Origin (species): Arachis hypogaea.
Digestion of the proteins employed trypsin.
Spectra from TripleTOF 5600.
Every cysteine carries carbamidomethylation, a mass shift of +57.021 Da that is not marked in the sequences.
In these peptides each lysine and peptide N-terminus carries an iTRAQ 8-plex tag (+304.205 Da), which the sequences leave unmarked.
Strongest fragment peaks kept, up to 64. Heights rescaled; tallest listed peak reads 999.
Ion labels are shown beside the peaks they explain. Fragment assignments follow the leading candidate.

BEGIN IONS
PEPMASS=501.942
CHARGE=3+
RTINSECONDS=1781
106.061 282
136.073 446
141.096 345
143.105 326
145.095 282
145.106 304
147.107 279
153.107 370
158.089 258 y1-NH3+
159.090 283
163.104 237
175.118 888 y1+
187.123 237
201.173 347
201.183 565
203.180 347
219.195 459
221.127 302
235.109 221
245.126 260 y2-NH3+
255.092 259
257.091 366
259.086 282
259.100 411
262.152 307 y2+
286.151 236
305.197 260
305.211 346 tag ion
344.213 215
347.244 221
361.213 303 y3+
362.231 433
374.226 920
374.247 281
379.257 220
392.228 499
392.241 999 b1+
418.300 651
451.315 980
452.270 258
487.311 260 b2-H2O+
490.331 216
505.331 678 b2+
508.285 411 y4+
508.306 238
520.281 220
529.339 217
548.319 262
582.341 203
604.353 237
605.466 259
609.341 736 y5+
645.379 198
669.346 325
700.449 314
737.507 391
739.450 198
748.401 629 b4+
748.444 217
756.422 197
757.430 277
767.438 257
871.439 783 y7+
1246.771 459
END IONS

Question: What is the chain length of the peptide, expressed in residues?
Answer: A total of 10 residues.

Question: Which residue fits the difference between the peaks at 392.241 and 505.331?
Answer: The match is leucine or isoleucine (L/I): gap 113.090, residue mass 113.084.

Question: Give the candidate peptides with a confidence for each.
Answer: {"SIQDFTFVSR": 0.99}

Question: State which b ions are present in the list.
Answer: b1, b2 and b4.

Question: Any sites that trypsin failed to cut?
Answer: Count: 0.